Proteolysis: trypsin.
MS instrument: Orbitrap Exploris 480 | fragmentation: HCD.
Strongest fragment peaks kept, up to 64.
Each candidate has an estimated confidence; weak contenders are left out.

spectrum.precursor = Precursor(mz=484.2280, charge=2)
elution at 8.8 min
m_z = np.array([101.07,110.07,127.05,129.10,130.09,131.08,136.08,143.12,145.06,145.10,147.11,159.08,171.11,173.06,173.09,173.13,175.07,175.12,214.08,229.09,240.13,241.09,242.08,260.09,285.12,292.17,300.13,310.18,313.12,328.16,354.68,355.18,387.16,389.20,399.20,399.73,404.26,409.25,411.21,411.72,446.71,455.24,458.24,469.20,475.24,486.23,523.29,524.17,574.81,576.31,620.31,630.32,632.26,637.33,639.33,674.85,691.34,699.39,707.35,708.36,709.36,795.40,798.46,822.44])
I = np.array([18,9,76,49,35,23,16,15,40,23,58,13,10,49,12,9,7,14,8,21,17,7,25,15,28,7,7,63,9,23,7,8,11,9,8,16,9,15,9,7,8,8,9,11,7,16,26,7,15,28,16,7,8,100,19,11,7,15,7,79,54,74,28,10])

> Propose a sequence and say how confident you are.
* GDSANNVYK (confidence 99%)

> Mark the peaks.
y1 = 147.11 | y2 = 310.18 | y3 = 409.25 | y4 = 523.29 | y5 = 637.33 | y6 = 708.36 | y6++ = 354.68 | y7 = 795.40 | b2 = 173.06 | b3 = 260.09 | y1-H2O = 129.10 | y1-NH3 = 130.09 | y2-H2O = 292.17 | y5-NH3 = 620.31 | y6-NH3 = 691.34 | y7-H2O++ = 389.20 | y8-H2O++ = 446.71 | b3-H2O = 242.08 | b4-H2O = 313.12 | a2 = 145.06 | internal SA-CO = 131.08 | internal SA = 159.08 | internal NN = 229.09 | internal ANN = 300.13 | internal NNV = 328.16 | internal SANN = 387.16 | internal ANNV = 399.20 | immonium Y = 136.08

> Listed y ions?
y1, y2, y3, y4, y5, y6 and y7.

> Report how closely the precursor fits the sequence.
The calculated m/z comes out at 484.2276, for an error of +0.8 ppm.

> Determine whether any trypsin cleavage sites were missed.
No, none.

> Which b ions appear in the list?
b2 and b3.